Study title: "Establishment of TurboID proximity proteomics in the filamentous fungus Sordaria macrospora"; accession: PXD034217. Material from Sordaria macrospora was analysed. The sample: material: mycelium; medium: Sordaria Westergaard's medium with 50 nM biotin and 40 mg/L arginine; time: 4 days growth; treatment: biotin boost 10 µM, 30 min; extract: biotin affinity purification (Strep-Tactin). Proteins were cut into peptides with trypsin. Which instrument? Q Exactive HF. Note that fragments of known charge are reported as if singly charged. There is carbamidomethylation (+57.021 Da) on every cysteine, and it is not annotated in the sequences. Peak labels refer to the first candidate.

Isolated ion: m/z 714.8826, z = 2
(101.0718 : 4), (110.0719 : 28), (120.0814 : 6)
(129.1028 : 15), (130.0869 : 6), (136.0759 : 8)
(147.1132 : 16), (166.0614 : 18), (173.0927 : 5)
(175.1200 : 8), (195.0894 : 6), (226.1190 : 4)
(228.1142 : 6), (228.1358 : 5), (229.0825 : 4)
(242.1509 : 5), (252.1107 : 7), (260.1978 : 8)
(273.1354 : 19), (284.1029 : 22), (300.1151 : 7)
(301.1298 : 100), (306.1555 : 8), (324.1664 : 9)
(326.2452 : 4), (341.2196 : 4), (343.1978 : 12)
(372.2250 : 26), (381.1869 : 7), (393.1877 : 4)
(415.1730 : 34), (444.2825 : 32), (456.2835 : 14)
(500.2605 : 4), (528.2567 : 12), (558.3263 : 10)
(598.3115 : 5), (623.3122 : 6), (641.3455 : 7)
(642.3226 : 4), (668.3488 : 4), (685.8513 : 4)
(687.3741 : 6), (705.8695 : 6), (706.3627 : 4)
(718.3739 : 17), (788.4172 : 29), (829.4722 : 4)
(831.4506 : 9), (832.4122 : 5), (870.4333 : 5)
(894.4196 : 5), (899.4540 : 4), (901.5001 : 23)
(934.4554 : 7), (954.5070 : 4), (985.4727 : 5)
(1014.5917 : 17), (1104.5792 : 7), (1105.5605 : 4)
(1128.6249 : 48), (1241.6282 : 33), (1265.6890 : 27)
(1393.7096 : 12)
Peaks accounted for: y1 +K = 147.1132; y2 +L = 260.1978; y4 +PS = 444.2825; y5 +N = 558.3263; y6 +E = 687.3741; y7 +T = 788.4172; y8 +I = 901.5001; y9 +L = 1014.5917; y10 +N = 1128.6249; y11 +H = 1265.6890; b2 +YH = 301.1298; b3 +N = 415.1730; b4 +L = 528.2567; b5 +I = 641.3455; b8 +TEN = 985.4727; y1-H2O = 129.1028; y1-NH3 = 130.0869; a2 = 273.1354; a4 = 500.2605; parent-H2O++ = 705.8695; parent-NH3++ = 706.3627; internal NL = 228.1358; internal HN = 252.1107; internal NLI = 341.2196; imm H = 110.0719; imm Y = 136.0759
Proposed sequence: YHNLITENPSLK
Certainty: 99%
Close rivals: none
Chemical formula: C64H101N17O20
Error: +6.8 ppm
Matched intensity: 60%
Bond coverage: 10 of 11
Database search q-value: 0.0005
Protein match: nitric oxide dioxygenase (SMACR_05696, A0A8S8ZP45)
Measured neutral mass: 1427.751 Da